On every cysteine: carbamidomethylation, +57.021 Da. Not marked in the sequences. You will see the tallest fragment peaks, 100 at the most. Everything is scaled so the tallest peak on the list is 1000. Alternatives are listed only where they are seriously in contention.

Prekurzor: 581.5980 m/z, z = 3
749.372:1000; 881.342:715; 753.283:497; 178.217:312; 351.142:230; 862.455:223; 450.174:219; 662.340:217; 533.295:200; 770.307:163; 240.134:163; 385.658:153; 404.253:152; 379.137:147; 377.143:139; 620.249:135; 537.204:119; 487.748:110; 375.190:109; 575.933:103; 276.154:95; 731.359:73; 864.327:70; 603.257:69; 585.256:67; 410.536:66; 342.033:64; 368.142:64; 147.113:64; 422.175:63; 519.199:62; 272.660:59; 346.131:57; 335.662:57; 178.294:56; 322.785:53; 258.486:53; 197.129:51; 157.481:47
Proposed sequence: none found
Neutral mass: 1741.772 Da

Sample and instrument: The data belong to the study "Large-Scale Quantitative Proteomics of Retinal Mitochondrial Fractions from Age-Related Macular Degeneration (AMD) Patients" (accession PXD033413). The sample was obtained from Homo sapiens. Conditions of this sample: material: retinal pigment epithelium, organelle-enriched fraction; clinical group: early AMD (Minnesota Grading System stage 2). Proteins were digested with trypsin. MS used: Orbitrap Fusion Lumos.